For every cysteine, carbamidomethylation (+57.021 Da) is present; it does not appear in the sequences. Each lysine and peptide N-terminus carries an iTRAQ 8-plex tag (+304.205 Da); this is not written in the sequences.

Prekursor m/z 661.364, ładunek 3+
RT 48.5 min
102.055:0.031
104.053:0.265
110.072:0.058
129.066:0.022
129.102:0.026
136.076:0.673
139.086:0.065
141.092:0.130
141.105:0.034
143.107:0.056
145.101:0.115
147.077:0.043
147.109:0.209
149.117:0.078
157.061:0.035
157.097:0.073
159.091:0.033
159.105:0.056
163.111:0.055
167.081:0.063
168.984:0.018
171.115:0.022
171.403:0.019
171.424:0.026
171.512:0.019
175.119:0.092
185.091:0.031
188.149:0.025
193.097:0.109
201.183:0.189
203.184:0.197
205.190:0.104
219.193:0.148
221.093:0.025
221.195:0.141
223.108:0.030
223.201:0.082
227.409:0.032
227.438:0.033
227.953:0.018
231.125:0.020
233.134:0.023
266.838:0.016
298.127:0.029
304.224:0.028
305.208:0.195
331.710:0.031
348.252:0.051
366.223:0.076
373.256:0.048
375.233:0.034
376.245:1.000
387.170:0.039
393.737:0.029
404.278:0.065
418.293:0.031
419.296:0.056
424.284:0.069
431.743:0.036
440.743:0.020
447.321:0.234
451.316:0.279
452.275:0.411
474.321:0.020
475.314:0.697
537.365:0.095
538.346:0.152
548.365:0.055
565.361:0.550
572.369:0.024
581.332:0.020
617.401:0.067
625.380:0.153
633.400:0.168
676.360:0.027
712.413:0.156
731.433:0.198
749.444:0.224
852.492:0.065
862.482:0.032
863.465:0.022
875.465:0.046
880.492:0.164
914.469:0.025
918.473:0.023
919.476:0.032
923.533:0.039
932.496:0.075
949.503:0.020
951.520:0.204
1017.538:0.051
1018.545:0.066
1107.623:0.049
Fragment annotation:
| m/z | ion |
|---|---|
| 451.316 | y1 |
| 538.346 | y2 |
| 625.380 | y3 |
| 712.413 | y4 |
| 875.465 | y5 |
| 932.496 | y6 |
| 452.275 | b1 |
| 565.361 | b2 |
| 749.444 | b4 |
| 880.492 | b5 |
| 951.520 | b6 |
| 1107.623 | b8 |
| 914.469 | y6-H2O |
| 731.433 | b4-H2O |
| 862.482 | b5-H2O |
| 424.284 | a1 |
| 537.365 | a2 |
| 852.492 | a5 |
| 923.533 | a6 |
| 387.170 | internal PSMA |
| 104.053 | immonium M |
| 136.076 | immonium Y |
Top hit: FLPSMAVGYSSSK, 0.99
Mods: only the fixed ones; Chemical formula: C76[13C]14H144N20[15N]2O25S; Theoretical neutral mass: 1981.0804 Da; Explained intensity: 40%; Cleavages seen: 11 of 12; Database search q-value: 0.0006

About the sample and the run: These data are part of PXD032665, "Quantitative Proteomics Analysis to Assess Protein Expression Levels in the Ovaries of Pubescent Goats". The sample was obtained from Capra hircus. Proteolysis was carried out with trypsin. Measurements were performed with Q Exactive HF as the instrument.